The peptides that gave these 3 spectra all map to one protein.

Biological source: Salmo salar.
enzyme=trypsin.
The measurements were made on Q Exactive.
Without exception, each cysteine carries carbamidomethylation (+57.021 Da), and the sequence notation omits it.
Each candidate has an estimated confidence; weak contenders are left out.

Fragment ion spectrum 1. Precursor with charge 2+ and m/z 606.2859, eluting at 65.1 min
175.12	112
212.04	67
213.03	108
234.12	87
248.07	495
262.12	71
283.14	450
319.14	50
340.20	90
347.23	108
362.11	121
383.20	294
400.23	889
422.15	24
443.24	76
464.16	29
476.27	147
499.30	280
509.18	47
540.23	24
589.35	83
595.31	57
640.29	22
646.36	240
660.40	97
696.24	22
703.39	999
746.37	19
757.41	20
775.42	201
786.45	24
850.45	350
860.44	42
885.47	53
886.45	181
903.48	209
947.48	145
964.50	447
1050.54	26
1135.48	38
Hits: {"SCNFGFVPAGR": 0.99}
Peaks accounted for: 175.12 y1, 234.12 internal NF-CO, 248.07 b2, 262.12 internal NF, 319.14 internal NFG, 362.11 b3, 383.20 y4-NH3, 400.23 y4, 422.15 internal CNF, 499.30 y5, 509.18 b4, 646.36 y6, 696.24 b6-NH3, 703.39 y7, 850.45 y8, 947.48 y9-NH3, 964.50 y9

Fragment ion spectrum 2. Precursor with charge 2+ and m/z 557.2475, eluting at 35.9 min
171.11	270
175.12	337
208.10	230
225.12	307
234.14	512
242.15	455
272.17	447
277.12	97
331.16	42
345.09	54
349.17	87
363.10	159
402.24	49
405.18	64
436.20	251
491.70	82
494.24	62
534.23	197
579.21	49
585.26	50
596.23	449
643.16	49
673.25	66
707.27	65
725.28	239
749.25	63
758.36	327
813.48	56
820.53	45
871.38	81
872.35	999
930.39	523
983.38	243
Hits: {"LQFECSN(+0.98)SK": 0.99}
Peaks accounted for: 225.12 b2-NH3, 234.14 y2, 242.15 b2, 277.12 internal FE, 331.16 y3-H2O, 345.09 internal CSN(+0.98)-H2O, 349.17 y3, 363.10 internal CSN(+0.98), 405.18 internal QFE, 436.20 y4, 491.70 y8-H2O++, 579.21 y5-NH3, 596.23 y5, 707.27 y6-H2O, 725.28 y6, 872.35 y7, 983.38 y8-NH3

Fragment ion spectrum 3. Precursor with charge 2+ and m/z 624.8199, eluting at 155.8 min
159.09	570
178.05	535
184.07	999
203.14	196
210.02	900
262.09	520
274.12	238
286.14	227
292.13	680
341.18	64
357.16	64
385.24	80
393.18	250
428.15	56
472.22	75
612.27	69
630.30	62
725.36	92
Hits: {"DGIWTGLITCL": 0.99}
Peaks accounted for: 159.09 Imm-W, 274.12 y2-H2O, 286.14 b3, 292.13 y2, 385.24 internal TGLI, 393.18 y3, 472.22 b4, 612.27 b6-H2O, 630.30 b6, 725.36 b7-H2O

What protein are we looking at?
Complement factor H (cfhl5, A0ABM3CBB4).

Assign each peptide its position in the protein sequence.
SCNFGFVPAGR (70-80), LQFECSNSK (253-261), DGIWTGLITCL (338-348).

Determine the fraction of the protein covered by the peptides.
The protein has 415 residues and they cover 31 of them (7%).